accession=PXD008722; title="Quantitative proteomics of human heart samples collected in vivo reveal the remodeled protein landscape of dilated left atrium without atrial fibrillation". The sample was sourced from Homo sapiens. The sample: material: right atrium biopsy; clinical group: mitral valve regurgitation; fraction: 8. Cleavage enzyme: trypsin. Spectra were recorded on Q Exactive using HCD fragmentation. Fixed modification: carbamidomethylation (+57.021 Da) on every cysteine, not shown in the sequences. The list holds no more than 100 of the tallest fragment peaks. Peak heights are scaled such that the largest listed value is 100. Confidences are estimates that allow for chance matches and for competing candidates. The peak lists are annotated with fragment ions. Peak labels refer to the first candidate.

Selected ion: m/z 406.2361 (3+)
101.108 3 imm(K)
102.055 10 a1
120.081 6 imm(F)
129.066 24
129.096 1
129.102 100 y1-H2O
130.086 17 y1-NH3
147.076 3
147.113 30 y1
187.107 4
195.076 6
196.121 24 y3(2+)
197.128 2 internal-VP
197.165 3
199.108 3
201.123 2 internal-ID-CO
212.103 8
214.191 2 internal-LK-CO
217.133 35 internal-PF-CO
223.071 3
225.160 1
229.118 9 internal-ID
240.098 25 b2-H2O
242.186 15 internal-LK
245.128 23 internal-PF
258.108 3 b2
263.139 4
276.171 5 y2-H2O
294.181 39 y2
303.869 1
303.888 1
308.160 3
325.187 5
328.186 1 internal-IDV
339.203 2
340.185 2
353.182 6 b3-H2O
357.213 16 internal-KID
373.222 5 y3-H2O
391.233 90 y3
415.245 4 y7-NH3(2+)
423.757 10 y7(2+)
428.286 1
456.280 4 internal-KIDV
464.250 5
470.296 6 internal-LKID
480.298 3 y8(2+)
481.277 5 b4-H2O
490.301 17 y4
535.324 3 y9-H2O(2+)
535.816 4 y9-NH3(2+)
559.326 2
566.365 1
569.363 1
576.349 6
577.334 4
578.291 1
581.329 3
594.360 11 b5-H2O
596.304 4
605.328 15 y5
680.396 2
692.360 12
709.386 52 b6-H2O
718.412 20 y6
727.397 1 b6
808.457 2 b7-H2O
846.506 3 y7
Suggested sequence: EQLKIDVPFK
Conf.: almost certain, 99%
Mods: none; Chemical formula: C57H93N13O16; Theoretical neutral mass: 1215.6863 Da; Mass error: +0.1 ppm; Protein match: Titin (TTN, Q8WZ42); Location: 26337-26346; Organism: Homo sapiens; Observed mass: 1215.686 Da